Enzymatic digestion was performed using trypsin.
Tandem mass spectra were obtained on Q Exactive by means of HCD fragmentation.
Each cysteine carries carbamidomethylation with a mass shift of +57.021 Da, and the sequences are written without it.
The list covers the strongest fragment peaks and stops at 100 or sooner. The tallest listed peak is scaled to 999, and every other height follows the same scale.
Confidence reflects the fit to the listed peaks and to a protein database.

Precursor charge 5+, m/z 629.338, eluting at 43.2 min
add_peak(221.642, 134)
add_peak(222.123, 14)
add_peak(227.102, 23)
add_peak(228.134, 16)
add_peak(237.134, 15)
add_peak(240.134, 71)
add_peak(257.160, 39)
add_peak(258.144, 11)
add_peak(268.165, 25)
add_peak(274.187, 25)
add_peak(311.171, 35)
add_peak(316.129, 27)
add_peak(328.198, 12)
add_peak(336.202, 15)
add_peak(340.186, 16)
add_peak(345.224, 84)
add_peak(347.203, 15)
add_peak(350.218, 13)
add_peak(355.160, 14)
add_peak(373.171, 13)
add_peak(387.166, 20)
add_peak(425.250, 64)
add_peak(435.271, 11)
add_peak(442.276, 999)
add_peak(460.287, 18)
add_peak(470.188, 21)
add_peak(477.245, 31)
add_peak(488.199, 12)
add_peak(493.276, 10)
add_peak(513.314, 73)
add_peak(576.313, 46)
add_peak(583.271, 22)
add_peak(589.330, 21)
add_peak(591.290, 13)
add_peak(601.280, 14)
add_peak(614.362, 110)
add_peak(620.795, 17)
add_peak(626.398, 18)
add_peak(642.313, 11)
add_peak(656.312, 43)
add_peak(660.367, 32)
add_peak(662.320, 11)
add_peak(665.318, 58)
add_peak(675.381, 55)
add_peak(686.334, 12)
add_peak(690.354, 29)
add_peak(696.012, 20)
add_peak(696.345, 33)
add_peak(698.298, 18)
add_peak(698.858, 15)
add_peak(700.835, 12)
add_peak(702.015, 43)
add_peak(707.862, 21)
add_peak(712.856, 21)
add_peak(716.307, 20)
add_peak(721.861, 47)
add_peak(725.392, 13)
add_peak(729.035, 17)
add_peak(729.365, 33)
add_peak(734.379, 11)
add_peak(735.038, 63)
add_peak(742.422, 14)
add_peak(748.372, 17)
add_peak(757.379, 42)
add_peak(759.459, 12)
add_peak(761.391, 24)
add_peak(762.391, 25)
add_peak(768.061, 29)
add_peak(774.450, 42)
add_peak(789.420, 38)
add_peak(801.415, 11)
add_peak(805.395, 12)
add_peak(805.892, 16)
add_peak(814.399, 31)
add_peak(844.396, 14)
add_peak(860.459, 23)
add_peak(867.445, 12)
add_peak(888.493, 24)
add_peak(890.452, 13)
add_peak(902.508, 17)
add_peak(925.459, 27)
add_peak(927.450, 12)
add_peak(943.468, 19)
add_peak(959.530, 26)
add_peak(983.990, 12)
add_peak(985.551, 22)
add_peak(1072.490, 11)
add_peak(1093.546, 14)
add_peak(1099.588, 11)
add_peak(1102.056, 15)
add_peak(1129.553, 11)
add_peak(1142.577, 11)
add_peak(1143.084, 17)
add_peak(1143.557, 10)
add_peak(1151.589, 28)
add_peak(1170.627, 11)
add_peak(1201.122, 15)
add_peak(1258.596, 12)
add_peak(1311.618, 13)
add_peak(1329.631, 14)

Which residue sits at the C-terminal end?
Arginine (R).

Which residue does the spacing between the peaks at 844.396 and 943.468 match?
For a gap of 99.072, the match is valine (V), with residue mass 99.068.

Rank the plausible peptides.
EKDDIDKVWEALANPELHVVVQTAPAVR, probability 99%

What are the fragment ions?
y4^2 (221.642), internal-PE (227.102), internal-VQ (228.134), internal-HV (237.134), b2-18 (240.134), y5^2 (257.160), b2 (258.144), internal-PAV (268.165), y2 (274.187), internal-WE (316.129), y3-17 (328.198), internal-HVV (336.202), internal-PEL (340.186), y3 (345.224), internal-LHV (350.218), b3-18 (355.160), b3 (373.171), internal-WEA (387.166), y4-17 (425.250), internal-HVVV (435.271), y4 (442.276), b4-18 (470.188), internal-PELH (477.245), b4 (488.199), y5 (513.314), internal-PELHV (576.313), b5-18 (583.271), b5 (601.280), y6 (614.362), b10-18^2 (620.795), b11-18^2 (656.312), b11^2 (665.318), internal-PELHVV (675.381), b6-18 (698.298), b18^3 (702.015), b12-18^2 (712.856), b6 (716.307), b12^2 (721.861), y7-17 (725.392), b19^3 (735.038), y7 (742.422), b13-18^2 (748.372), b13^2 (757.379), b20^3 (768.061), b14-18^2 (805.395), b14-17^2 (805.892), b14^2 (814.399), b7 (844.396), b8-18 (925.459), b16^2 (927.450), b8 (943.468), b17^2 (983.990), b19-17^2 (1093.546), b19^2 (1102.056), b9 (1129.553), b20-18^2 (1142.577), b20-17^2 (1143.084), b20^2 (1151.589), b21^2 (1201.122), b10 (1258.596), b11-18 (1311.618), b11 (1329.631)
Another precursor seems to contribute: VPEILEEGMTEAELATR, charge 3, m/z 629.98; its peaks: y3 (347.203), y4 (460.287), y5 (589.330), y6 (660.367), b8 (867.445), y8 (890.452)